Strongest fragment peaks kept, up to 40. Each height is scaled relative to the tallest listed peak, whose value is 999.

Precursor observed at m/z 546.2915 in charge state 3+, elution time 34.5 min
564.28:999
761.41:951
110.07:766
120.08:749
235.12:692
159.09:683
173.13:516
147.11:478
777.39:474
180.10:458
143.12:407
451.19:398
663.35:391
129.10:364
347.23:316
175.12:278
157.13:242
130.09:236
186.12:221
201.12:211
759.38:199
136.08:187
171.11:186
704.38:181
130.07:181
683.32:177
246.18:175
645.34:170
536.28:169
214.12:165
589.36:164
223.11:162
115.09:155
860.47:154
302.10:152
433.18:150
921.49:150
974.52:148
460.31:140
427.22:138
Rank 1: HPSEIVNVGDEITVK, probability 99%
Modified residues: none; Formula: C71H117N19O25; Matched intensity: 69%; Cleavages seen: 12 of 14; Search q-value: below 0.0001; Precursor neutral mass: 1635.853 Da
Marked peaks:
564.28:999 b5
761.41:951 y7
110.07:766 imm. H
120.08:749 unassigned
235.12:692 b2
159.09:683 unassigned
173.13:516 internal-TV-28
147.11:478 y1
777.39:474 b7
180.10:458 unassigned
143.12:407 unassigned
451.19:398 b4
663.35:391 b6
129.10:364 y1-18
347.23:316 y3
175.12:278 unassigned
157.13:242 unassigned
130.09:236 y1-17
186.12:221 internal-VN-28
201.12:211 internal-TV
759.38:199 b7-18
136.08:187 unassigned
171.11:186 unassigned
704.38:181 y6
130.07:181 unassigned
683.32:177 unassigned
246.18:175 y2
645.34:170 b6-18
536.28:169 a5
214.12:165 internal-VN
589.36:164 y5
223.11:162 unassigned
115.09:155 unassigned
860.47:154 y8
302.10:152 internal-GDE
433.18:150 b4-18
921.49:150 unassigned
974.52:148 y9
460.31:140 y4
427.22:138 internal-PSEI

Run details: Proteolysis: trypsin. Acquired with HCD fragmentation.